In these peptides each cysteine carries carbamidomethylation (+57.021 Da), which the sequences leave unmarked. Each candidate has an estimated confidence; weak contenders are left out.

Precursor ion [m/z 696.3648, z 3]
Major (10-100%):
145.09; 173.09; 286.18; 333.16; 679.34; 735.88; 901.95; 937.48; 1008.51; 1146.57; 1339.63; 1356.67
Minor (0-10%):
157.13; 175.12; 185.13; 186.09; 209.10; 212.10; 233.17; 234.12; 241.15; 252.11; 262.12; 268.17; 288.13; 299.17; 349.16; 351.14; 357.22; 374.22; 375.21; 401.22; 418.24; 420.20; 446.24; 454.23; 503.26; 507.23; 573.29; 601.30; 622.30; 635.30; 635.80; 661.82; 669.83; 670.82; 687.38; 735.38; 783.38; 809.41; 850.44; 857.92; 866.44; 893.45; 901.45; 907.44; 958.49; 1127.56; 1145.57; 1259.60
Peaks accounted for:
y1	175.12
y3	374.22
y4	503.26
y6	687.38
y7	850.44
y8	937.48
y9	1008.51
y10	1145.57
y10²⁺	573.29
y12	1356.67
y13²⁺	735.38
b2	173.09
b3	286.18
b4	357.22
y10-H2O	1127.56
y12-H2O²⁺	669.83
b3-H2O	268.17
b5-NH3	454.23
b6-NH3	601.30
int AL-CO	157.13
int AL	185.13
int AN	186.09
int HA	209.10
int PN	212.10
int NF-CO	234.12
int NH	252.11
int NF	262.12
int LAN	299.17
int ANF	333.16
int PNH	349.16
int NFI	375.21
int PNHA	420.20
int LANF	446.24
int PNHAS	507.23
Top hit: TALANFIPNHASYLAEAQR
ID confidence: 90%
Lower-ranked matches: nothing close
Mass error: +6.2 ppm | Bond coverage: 13 of 18 | From protein: Histidinol-phosphatase (SMACR_00763, A0A8S8ZXN0) | Residues: 62-80 | Measured neutral mass: 2086.073 Da

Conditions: The sample under study is from Sordaria macrospora. Recorded for this sample: strain: R19027 (wild type); genotype: wild type; genome: PRJNA391581; material: mycelium; time: 7 days; medium: BMM liquid medium; method: trypsin digestion, pH 8. The proteins were cleaved with trypsin.